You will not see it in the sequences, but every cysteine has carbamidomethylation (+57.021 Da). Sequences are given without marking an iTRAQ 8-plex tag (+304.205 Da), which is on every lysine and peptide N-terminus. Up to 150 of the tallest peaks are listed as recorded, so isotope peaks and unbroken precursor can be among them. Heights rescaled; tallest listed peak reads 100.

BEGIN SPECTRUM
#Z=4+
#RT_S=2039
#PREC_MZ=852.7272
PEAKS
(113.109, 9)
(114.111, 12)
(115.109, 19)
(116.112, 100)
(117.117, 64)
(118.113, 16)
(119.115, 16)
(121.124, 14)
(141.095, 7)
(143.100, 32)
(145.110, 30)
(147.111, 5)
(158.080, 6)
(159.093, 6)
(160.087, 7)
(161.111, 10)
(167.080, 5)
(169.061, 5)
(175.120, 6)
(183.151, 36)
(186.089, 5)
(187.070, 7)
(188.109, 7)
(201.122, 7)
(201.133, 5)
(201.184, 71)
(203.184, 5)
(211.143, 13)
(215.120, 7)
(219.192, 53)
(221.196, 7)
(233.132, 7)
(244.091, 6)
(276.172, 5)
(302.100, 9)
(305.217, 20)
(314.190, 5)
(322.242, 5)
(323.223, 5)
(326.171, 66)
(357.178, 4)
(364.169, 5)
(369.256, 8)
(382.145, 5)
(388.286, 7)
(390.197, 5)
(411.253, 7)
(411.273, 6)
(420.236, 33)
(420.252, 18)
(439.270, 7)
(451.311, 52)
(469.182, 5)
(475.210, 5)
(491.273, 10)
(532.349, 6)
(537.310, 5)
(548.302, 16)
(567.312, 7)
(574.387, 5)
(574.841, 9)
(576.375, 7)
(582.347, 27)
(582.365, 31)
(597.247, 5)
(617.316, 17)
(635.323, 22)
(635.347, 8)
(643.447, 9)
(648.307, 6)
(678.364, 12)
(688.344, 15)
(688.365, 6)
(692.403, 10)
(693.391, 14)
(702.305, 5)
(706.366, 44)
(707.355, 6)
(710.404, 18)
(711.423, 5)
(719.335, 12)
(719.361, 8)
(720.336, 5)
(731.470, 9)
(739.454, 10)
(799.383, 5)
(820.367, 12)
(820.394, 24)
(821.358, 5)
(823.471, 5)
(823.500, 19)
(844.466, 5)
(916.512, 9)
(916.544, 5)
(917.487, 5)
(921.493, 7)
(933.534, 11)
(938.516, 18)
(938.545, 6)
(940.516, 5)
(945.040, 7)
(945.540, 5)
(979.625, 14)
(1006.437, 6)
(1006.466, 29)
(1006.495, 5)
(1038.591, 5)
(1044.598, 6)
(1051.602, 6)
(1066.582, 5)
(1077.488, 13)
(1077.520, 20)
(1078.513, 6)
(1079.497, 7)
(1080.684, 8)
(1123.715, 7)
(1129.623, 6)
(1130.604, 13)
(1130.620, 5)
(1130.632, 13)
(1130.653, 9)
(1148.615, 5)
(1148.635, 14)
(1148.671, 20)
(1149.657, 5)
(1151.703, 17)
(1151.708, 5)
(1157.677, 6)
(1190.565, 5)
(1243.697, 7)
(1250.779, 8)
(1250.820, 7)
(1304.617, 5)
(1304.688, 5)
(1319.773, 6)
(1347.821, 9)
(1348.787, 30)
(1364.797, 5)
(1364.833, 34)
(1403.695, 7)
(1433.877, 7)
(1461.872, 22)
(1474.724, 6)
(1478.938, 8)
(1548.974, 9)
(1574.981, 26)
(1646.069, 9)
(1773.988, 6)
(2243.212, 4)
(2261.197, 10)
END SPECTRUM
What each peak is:
116.112 reporter
326.171 internal PID
117.117 reporter
451.311 y1
706.366 b5
420.236 b1
582.365 y2
1348.787 b8
1574.981 b10
635.323 b4
1461.872 b9
1148.671 y7
823.500 y4
115.109 reporter
710.404 y3
938.516 y5
617.316 b4-H2O
118.113 reporter
119.115 reporter
548.302 b3
693.391 y3-NH3
1130.632 b17++
114.111 reporter
678.364 a5
692.403 y3-H2O
491.273 b2
1130.653 y7-H2O
916.512 b7
113.109 reporter
574.841 y7++
945.040 b13++
567.312 internal PIDIQ
1433.877 a9
921.493 y5-NH3
1051.602 y6
244.091 internal GEG
688.365 b5-H2O
945.540 b13++ isotope
1066.582 b16++
2243.212 b17-NH3
Likeliest peptide: DAGSAPLKILAQDGEGQPIDIQMK - 0.99
PTMs: only the fixed ones
Formula: C128[13C]21H251N38[15N]3O46S
Backbone bonds with an ion: 18 of 23
Protein's organism: Mus musculus
Precursor neutral mass: 3406.880 Da

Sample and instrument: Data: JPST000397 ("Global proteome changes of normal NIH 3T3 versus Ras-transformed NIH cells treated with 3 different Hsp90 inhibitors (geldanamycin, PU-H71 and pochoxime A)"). Species sampled: Mus musculus. Experimental condition: material: cultured fibroblast cells; time: 24 h treatment; medium: DMEM with 10% fetal bovine serum; mixed in run: normal NIH-3T3 and Ras-transformed NIH-3T3 cells treated with vehicle (DMSO), geldanamycin, PU-H71 or pochoxime A. Cleaved with trypsin. The peptides were measured on TripleTOF 5600.